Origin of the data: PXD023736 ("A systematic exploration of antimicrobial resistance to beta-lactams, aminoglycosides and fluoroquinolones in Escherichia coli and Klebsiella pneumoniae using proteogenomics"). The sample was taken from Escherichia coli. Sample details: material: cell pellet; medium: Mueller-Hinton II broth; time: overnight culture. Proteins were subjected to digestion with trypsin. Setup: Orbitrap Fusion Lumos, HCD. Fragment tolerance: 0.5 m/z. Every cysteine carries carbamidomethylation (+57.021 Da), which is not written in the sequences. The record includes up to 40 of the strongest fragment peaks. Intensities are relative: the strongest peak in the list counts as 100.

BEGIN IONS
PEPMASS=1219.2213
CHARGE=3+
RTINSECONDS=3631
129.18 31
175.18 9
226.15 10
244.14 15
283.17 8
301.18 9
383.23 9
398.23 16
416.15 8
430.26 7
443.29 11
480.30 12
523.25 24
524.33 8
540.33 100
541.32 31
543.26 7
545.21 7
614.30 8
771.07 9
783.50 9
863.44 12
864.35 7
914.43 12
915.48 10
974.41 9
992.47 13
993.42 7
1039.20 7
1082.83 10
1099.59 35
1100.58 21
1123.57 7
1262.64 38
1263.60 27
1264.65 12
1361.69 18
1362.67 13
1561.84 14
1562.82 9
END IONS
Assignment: EGNDFYHEMTDSNVIDKVSLVYGQMNEPPGNR
Chance of being right: 0.90
Elemental formula: C156H235N43O55S2
Bond coverage: 15 of 31
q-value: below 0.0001
Organism: Escherichia coli
Fragment matches: 175.18 -> y1; 283.17 -> b3-H2O; 301.18 -> b3; 398.23 -> b4-H2O; 416.15 -> b4; 443.29 -> y4; 523.25 -> y5-NH3; 524.33 -> y5-NH3 isotope; 540.33 -> y5; 541.32 -> y5 isotope; 545.21 -> b5-H2O; 771.07 -> b13^2; 783.50 -> y7; 863.44 -> b7; 864.35 -> b7 isotope; 914.43 -> y8; 974.41 -> b8-H2O; 992.47 -> b8; 993.42 -> b8 isotope; 1039.20 -> b18-H2O^2; 1082.83 -> b19-H2O^2; 1099.59 -> y10; 1100.58 -> y10 isotope; 1123.57 -> b9; 1262.64 -> y11; 1263.60 -> y11 isotope; 1361.69 -> y12; 1362.67 -> y12 isotope; 1561.84 -> y14; 1562.82 -> y14 isotope